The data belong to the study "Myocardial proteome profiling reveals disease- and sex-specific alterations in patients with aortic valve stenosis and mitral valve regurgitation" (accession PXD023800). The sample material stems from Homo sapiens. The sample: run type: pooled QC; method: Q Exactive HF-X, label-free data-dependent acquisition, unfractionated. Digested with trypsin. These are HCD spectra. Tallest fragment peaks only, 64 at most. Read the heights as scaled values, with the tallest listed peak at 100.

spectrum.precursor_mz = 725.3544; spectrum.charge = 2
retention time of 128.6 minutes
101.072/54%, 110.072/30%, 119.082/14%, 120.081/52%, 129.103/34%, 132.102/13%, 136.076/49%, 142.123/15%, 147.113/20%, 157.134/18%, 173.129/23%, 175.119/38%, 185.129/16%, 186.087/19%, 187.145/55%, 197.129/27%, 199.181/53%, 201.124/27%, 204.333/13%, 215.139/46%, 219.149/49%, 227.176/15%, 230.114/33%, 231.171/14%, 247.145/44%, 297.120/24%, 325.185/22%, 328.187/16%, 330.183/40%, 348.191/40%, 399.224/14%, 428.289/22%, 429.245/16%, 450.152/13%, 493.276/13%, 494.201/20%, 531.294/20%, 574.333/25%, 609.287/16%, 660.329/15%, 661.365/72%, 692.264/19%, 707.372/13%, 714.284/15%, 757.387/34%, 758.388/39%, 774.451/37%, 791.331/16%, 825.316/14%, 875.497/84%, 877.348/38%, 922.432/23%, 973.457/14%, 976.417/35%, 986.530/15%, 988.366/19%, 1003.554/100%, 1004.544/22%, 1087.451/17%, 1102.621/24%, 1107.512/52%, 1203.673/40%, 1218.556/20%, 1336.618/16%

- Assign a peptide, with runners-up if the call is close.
  ITQGQFDEHYVL [0.99]

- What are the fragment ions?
  a2 = 187.145, Imm-Q = 101.072, y9 = 1107.512, Imm-F = 120.081, Imm-Y = 136.076, b2 = 215.139, Imm-H = 110.072, b2-H2O = 197.129, y7 = 922.432, b3-H2O = 325.185, y4 = 531.294, y11 = 1336.618, y10-H2O 2+ = 609.287, y5 = 660.329, y2 = 231.171, y1 = 132.102